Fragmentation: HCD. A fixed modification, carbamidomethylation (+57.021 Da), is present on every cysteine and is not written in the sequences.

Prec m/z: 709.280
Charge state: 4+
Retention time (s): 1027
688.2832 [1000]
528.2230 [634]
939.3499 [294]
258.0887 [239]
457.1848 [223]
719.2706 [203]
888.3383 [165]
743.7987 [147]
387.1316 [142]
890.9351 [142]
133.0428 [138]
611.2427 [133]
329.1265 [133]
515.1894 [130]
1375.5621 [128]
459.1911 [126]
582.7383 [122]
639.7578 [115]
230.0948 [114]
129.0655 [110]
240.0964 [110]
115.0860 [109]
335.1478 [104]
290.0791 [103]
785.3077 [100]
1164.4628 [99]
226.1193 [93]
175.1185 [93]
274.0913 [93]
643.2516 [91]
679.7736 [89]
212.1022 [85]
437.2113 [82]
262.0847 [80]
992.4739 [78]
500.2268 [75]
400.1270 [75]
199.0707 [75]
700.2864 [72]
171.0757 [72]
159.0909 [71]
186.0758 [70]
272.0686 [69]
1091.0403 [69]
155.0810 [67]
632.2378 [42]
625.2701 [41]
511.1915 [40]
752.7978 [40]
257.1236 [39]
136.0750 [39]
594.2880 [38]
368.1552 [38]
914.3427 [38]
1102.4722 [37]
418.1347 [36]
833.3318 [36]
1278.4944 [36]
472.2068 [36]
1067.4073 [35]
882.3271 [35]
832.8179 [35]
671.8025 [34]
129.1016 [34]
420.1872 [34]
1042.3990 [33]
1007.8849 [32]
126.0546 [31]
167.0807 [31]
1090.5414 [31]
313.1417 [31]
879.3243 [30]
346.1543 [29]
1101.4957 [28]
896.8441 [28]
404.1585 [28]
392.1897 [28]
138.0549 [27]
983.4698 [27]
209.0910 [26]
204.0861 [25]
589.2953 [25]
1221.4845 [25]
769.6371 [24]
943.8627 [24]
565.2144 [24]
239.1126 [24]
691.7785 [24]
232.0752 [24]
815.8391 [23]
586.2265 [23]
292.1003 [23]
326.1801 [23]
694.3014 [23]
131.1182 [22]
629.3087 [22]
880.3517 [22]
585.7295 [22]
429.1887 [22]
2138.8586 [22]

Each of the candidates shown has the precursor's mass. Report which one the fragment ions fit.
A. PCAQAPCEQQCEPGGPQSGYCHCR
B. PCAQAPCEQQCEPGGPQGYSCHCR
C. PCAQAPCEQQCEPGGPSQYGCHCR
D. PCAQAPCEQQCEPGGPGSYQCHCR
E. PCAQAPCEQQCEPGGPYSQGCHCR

Best fit: B
Matched b and y ions stand at 27 for A, 29 for B, 26 for C, 26 for D and 26 for E.

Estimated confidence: 0.99
Labelled peaks: 688.2832: y(12)++, 528.2230: b(5)+, 939.3499: y(7)+, 258.0887: b(2)+, 457.1848: b(4)+, 719.2706: y(5)+, 888.3383: y(15)-NH3++, 743.7987: y(13)-H2O++, 387.1316: PCE internal, 133.0428: imm. C(cam), 611.2427: y(10)++, 329.1265: b(3)+, 515.1894: PCEQ internal, 1375.5621: y(12)+, 459.1911: y(12)+++, 582.7383: y(9)++, 639.7578: y(11)++, 230.0948: a(2)+, 335.1478: y(2)+, 290.0791: CE internal, 785.3077: b(7)+, 1164.4628: y(9)+, 226.1193: PQ internal, 175.1185: y(1)+, 643.2516: PCEQQ internal, 679.7736: y(12)-NH3++, 212.1022: PGG internal, 437.2113: PGGPQ internal, 262.0847: CE-CO internal, 500.2268: a(5)+, 400.1270: CEQ-H2O internal, 272.0686: CE-H2O internal, 155.0810: PG internal, 632.2378: y(4)+, 625.2701: b(6)+, 511.1915: b(5)-NH3+, 752.7978: y(13)++, 257.1236: QQ internal, 136.0750: imm. Y, 914.3427: b(8)+, 418.1347: CEQ internal, 1278.4944: y(11)+, 472.2068: y(3)+, 1067.4073: y(8)+, 882.3271: y(6)+, 832.8179: y(14)++, 1042.3990: b(9)+, 896.8441: y(15)++, 1221.4845: y(10)+, 769.6371: y(19)+++, 232.0752: CA internal, 429.1887: a(4)+